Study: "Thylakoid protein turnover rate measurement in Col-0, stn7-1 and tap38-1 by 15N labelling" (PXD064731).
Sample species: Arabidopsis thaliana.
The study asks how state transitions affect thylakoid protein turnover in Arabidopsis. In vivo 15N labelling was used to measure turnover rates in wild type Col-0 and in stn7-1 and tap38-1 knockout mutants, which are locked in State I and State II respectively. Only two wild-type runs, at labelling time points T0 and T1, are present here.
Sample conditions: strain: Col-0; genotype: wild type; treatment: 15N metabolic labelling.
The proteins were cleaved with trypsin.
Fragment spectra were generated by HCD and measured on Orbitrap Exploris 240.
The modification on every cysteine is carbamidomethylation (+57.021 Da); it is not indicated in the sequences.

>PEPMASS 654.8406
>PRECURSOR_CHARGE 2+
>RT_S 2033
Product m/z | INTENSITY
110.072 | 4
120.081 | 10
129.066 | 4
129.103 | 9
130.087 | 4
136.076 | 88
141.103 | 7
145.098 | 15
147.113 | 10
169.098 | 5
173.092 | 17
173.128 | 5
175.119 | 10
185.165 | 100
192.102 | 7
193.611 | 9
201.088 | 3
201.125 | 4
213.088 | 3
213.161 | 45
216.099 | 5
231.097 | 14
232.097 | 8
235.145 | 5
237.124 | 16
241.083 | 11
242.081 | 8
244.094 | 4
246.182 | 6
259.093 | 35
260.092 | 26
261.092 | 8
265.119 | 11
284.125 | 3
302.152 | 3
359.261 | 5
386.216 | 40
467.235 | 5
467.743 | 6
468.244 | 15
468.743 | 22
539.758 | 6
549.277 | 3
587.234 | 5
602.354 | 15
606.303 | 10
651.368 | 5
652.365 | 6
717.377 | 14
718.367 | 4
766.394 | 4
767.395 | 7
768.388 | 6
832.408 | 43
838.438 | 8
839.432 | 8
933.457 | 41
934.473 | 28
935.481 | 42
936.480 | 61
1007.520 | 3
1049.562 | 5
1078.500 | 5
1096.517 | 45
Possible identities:
1) LVYTN[Deamidated]DGGEIVK: 98%
Elemental formula: C58H93N13O21
Theoretical neutral mass: 1307.6609 Da
Share of listed intensity explained: 48%
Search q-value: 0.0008
Neutral mass: 1307.667 Da
Explained peaks: y1-H2O at 129.103 | y1-NH3 at 130.087 | Imm-Y at 136.076 | y1 at 147.113 | a2 at 185.165 | b2 at 213.161 | internal-YT-CO at 237.124 | internal-GGE at 244.094 | y2 at 246.182 | internal-YT at 265.119 | y3 at 359.261 | y9 2+ at 467.235 | y10-H2O 2+ at 539.758 | y6 at 602.354 | y7 at 717.377 | y8 at 832.408 | y9 at 933.457 | y10-H2O at 1078.500 | y10 at 1096.517